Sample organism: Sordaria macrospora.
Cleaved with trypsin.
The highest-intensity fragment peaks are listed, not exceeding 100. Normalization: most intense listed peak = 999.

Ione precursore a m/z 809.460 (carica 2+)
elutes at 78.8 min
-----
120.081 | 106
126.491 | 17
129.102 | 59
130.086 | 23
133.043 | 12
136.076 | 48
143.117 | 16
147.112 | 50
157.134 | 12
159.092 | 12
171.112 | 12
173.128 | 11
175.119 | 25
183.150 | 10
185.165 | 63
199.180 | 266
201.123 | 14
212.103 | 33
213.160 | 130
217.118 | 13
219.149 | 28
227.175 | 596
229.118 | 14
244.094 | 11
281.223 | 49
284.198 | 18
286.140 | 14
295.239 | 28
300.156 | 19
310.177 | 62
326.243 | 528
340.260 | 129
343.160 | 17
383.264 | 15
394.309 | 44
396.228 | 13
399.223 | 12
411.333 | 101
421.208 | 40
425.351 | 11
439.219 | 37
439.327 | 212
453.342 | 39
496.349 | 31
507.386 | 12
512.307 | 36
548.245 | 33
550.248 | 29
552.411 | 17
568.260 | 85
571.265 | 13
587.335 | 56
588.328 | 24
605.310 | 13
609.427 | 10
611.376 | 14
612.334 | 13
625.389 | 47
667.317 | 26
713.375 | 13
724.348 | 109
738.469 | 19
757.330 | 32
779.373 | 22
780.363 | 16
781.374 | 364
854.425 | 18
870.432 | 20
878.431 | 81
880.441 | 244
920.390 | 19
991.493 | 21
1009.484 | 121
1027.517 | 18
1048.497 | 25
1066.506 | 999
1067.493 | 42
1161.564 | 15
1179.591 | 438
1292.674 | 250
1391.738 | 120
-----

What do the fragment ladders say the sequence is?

The neutral mass is 1616.905 Da for the 2+ precursor at m/z 809.460.

y series, read from the C-terminus, starting from water plus a proton (19.018):
y1 147.112: +128.094 = K
y2 310.177: +163.065 = Y
y3 439.219: +129.042 = E
y4 568.260: +129.041 = E
y? 724.348: +156.088 = maybe R, or G + V; order not shown
y? 781.374: +57.026 = G
y? 880.441: +99.067 = V
y? 1009.484: +129.043 = E
y? 1066.506: +57.022 = G
y? 1179.591: +113.085 = L/I
y? 1292.674: +113.083 = L/I
y? 1391.738: +99.064 = V
From the last y ion up to MH+: 226.17 = a gap consistent with L/I + L/I

Reading from the N-terminal end, the b series starts at a proton (1.007):
b2 227.175: +226.168 = a gap consistent with L/I + L/I
b3 326.243: +99.068 = V
b4 439.327: +113.084 = L/I
b5 552.411: +113.084 = L/I
b6 609.427: +57.016 = G
b7 738.469: +129.042 = E

The steps fix [226.168 Da]VLLGEVG[156.088 Da]EEYK, where a mass stands for residues that they leave open. L = Leu or Ile.

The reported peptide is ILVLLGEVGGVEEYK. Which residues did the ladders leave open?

IL weighs 226.168, for the gap of 226.168.
GV weighs 156.090, for the gap of 156.088.
Total: 1616.903 Da calculated, 1616.905 Da from the precursor.

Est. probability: 0.99
Labelled peaks: 129.102 = y1-H2O | 130.086 = y1-NH3 | 136.076 = imm Y | 143.117 = internal-LG-CO | 147.112 = y1 | 171.112 = internal-LG | 185.165 = internal-LV-CO | 199.180 = a2 | 201.123 = internal-EV-CO | 213.160 = internal-LV | 227.175 = b2 | 229.118 = internal-EV | 284.198 = internal-LLG | 286.140 = internal-GEV | 300.156 = internal-LGE | 310.177 = y2 | 326.243 = b3 | 343.160 = internal-GEVG | 383.264 = internal-VLLG | 399.223 = internal-LGEV | 411.333 = a4 | 421.208 = y3-H2O | 439.219 = y3 | 439.327 = b4 | 550.248 = y4-H2O | 552.411 = b5 | 568.260 = y4 | 609.427 = b6 | 724.348 = y6 | 738.469 = b7 | 781.374 = y7 | 880.441 = y8 | 1009.484 = y9 | 1048.497 = y10-H2O | 1066.506 = y10 | 1179.591 = y11 | 1292.674 = y12 | 1391.738 = y13